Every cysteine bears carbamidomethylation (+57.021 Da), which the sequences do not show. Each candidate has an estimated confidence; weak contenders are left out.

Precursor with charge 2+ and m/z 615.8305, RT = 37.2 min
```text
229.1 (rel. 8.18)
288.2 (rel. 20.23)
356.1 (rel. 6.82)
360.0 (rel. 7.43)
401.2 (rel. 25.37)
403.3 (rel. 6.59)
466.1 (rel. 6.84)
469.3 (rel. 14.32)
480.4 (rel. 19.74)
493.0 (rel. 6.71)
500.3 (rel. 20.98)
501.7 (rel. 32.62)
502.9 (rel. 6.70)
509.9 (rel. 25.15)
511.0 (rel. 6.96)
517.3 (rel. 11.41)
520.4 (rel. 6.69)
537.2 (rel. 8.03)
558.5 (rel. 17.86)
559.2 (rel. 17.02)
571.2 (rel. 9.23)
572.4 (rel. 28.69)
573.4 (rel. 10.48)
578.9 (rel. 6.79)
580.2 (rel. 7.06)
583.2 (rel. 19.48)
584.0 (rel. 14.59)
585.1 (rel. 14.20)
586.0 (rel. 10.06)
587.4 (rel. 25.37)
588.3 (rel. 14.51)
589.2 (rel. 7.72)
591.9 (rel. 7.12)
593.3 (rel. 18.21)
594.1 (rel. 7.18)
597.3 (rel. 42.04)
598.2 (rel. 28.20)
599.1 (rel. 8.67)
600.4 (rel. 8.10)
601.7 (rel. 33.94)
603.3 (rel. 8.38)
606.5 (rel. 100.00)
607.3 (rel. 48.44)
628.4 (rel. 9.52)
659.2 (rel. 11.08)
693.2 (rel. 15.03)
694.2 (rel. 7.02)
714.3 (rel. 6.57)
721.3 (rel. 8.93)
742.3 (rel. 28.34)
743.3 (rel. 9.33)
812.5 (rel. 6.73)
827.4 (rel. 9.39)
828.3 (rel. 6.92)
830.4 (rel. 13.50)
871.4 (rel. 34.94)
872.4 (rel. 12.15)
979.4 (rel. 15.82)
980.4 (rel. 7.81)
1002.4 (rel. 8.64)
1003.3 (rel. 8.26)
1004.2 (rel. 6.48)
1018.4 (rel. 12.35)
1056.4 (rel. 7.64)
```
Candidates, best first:
#1 LDMENQVLLR	99%
Calculated mass: 1229.6438 Da | Precursor mass error: +2.1 ppm | Bond coverage: 9 of 9 | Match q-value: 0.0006
Peak annotations:
```text
229.1 (rel. 8.18) = b2+
288.2 (rel. 20.23) = y2+
356.1 (rel. 6.82) = unknown
360.0 (rel. 7.43) = b3+
401.2 (rel. 25.37) = y3+
403.3 (rel. 6.59) = unknown
466.1 (rel. 6.84) = unknown
469.3 (rel. 14.32) = unknown
480.4 (rel. 19.74) = unknown
493.0 (rel. 6.71) = unknown
500.3 (rel. 20.98) = y4+
501.7 (rel. 32.62) = y8++
502.9 (rel. 6.70) = unknown
509.9 (rel. 25.15) = unknown
511.0 (rel. 6.96) = unknown
517.3 (rel. 11.41) = unknown
520.4 (rel. 6.69) = unknown
537.2 (rel. 8.03) = unknown
558.5 (rel. 17.86) = unknown
559.2 (rel. 17.02) = y9++
571.2 (rel. 9.23) = unknown
572.4 (rel. 28.69) = unknown
573.4 (rel. 10.48) = unknown
578.9 (rel. 6.79) = unknown
580.2 (rel. 7.06) = unknown
583.2 (rel. 19.48) = unknown
584.0 (rel. 14.59) = unknown
585.1 (rel. 14.20) = unknown
586.0 (rel. 10.06) = unknown
587.4 (rel. 25.37) = unknown
588.3 (rel. 14.51) = unknown
589.2 (rel. 7.72) = unknown
591.9 (rel. 7.12) = unknown
593.3 (rel. 18.21) = unknown
594.1 (rel. 7.18) = unknown
597.3 (rel. 42.04) = unknown
598.2 (rel. 28.20) = unknown
599.1 (rel. 8.67) = unknown
600.4 (rel. 8.10) = unknown
601.7 (rel. 33.94) = unknown
603.3 (rel. 8.38) = b5+
606.5 (rel. 100.00) = precursor-H2O++
607.3 (rel. 48.44) = unknown
628.4 (rel. 9.52) = y5+
659.2 (rel. 11.08) = unknown
693.2 (rel. 15.03) = unknown
694.2 (rel. 7.02) = unknown
714.3 (rel. 6.57) = b6-NH3+
721.3 (rel. 8.93) = unknown
742.3 (rel. 28.34) = y6+
743.3 (rel. 9.33) = y6+ isotope
812.5 (rel. 6.73) = b7-H2O+
827.4 (rel. 9.39) = unknown
828.3 (rel. 6.92) = unknown
830.4 (rel. 13.50) = b7+
871.4 (rel. 34.94) = y7+
872.4 (rel. 12.15) = y7+ isotope
979.4 (rel. 15.82) = unknown
980.4 (rel. 7.81) = unknown
1002.4 (rel. 8.64) = y8+
1003.3 (rel. 8.26) = unknown
1004.2 (rel. 6.48) = unknown
1018.4 (rel. 12.35) = unknown
1056.4 (rel. 7.64) = b9+
```

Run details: Experimental condition: run type: standard; material: synthetic tryptic peptide pool. Fragment spectra were generated by CID and measured on Orbitrap Fusion ETD. Fragments were measured at unit resolution, so match them within 0.5 m/z. The peptides are synthetic standards.